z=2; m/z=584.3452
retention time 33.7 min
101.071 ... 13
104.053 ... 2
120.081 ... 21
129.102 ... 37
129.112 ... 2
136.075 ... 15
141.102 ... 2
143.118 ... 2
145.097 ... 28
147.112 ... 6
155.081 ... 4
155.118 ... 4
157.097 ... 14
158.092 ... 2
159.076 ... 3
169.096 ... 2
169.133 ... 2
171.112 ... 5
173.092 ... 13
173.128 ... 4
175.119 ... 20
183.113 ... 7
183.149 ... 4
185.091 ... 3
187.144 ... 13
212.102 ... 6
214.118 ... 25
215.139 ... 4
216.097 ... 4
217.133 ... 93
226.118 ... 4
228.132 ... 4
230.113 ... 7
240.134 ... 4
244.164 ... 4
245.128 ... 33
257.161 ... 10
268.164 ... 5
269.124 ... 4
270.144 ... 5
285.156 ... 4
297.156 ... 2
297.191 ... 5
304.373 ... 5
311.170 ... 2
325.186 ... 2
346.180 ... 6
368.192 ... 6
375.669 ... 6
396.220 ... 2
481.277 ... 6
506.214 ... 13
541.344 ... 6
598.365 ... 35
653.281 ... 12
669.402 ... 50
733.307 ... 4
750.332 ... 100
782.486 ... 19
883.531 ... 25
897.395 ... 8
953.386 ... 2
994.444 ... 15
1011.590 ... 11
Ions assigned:
y1	175.119
y5	541.344
y6	598.365
y7	669.402
y8	782.486
y9	883.531
y11	1011.590
b2	157.097
b3	214.118
b4	285.156
y1-NH3	158.092
y2-NH3	257.161
b5-H2O	368.192
b6-H2O	481.277
a2	129.102
GAT-H2O internal	212.102
AGP internal	226.118
VGA internal	228.132
GAT internal	230.113
GPL internal	268.164
GPLG internal	325.186
imm(R)	129.112
Possible identities:
#1 GVGATIAGPLGVR 0.99
Chemical formula: C51H90N16O15
Monoisotopic mass: 1166.6772 Da
Precursor error: -1.1 ppm
Matched intensity: 38%
Bond coverage: 8 of 12
From protein: ILEI/PANDER domain-containing protein (PCOR1329_LOCUS7546, A0ABN9PZY6)
Stretches of unproven order: G1-V2, P9-V12

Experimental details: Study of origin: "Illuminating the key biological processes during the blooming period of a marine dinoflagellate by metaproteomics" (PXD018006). The sample under study is from Prorocentrum donghaiense. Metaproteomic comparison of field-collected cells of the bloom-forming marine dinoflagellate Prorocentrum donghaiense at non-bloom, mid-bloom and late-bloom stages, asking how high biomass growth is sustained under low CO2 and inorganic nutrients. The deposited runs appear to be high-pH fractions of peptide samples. The sample: material: cells (field phytoplankton); setting: coastal sea, dinoflagellate bloom area; extract: tryptic peptides, high-pH reversed-phase fraction. The digesting enzyme was trypsin. The measurements used Q Exactive HF as the mass spectrometer and HCD for fragmentation.